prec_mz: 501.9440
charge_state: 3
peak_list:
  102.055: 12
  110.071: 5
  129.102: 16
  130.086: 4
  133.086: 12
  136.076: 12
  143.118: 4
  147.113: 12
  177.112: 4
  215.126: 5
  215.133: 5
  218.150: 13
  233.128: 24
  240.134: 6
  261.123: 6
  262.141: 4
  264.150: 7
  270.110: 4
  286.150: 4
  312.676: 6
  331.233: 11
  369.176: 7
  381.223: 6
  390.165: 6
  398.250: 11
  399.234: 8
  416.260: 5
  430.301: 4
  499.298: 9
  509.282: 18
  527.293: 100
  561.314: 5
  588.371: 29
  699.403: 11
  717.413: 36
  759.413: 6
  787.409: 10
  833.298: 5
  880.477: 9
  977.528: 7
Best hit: ERIQPYEGTVIAK
ID confidence: firm
Not ruled out: none in contention
Molecular formula: C67H110N18O21
Calculated monoisotopic mass: 1502.8093 Da
Error: +0.6 ppm
Share of listed intensity explained: 85%
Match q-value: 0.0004
Source protein: Large ribosomal subunit protein bL19 (rplS, P36239)
Protein positions: 42-54
Observed mass: 1502.810 Da
Interpreted peaks: 527.293: b4, 717.413: y7, 588.371: y6, 233.128: int(PY-28), 509.282: b4-18, 129.102: y1-18, 218.150: y2, 147.113: y1, 136.076: imm. Y, 102.055: a1, 331.233: y3, 398.250: int(RIQ), 699.403: y7-18, 787.409: b6, 499.298: a4, 880.477: y8, 399.234: b3, 977.528: y9, 264.150: b4(2+), 312.676: b5(2+), 759.413: a6, 390.165: int(PYE), 381.223: b3-18, 261.123: int(PY), 130.086: y1-17, 430.301: y4, 286.150: b2

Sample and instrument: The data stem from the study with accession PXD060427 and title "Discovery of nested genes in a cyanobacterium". The sample was sourced from Synechocystis sp. PCC 6803. Conditions of this sample: strain: PCC 6803 wild type; material: cells; genotype: wild type carrying rhamnose-inducible FLAG-tagged protein plasmid; medium: CD medium, high-density cultivation; time: 24 h after rhamnose induction; extract: anti-FLAG co-immunoprecipitation eluate. The proteins had been digested by trypsin. MS/MS acquired on Q Exactive HF. Fragment peaks have been charge-reduced to 1+ wherever their charge could be determined.